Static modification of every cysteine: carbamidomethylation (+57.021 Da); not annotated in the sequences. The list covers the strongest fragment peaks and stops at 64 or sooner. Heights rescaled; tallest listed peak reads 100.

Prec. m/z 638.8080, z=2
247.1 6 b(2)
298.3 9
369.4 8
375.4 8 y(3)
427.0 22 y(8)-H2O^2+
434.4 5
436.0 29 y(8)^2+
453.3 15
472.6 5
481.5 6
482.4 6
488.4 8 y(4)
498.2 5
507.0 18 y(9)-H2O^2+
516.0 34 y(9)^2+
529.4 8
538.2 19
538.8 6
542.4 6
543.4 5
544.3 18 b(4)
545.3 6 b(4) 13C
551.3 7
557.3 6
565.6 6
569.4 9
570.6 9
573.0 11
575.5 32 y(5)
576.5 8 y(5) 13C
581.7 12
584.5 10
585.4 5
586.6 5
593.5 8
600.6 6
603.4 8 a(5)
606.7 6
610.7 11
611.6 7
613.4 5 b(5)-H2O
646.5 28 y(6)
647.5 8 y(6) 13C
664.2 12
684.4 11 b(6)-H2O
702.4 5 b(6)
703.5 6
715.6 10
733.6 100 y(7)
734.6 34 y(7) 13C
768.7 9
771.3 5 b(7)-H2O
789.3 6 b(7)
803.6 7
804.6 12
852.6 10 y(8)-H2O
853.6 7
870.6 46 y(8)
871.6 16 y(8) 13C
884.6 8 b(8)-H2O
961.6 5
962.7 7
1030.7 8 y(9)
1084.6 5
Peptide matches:
- [+27.9949]-FACHSASLTVR - 85%
Elemental formula: C54H85N17O17S
Monoisotopic mass: 1275.6030 Da
Mass error: -1.2 ppm
Intensity explained: 62%
Backbone bonds with an ion: 7 of 10
Species: Mus musculus
Residues the ladder does not order: F1-A2, T9-R11

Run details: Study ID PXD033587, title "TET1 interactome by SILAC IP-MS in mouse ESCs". Organism of origin: Mus musculus. Sample conditions: material: embryonic stem cells; silac mix: empty vector IP (light) vs Tet1 FLAG IP (heavy). The protease used was trypsin. The spectra come from LTQ Orbitrap Velos, and fragmentation was by CID. Fragment m/z values are accurate only to about 0.5.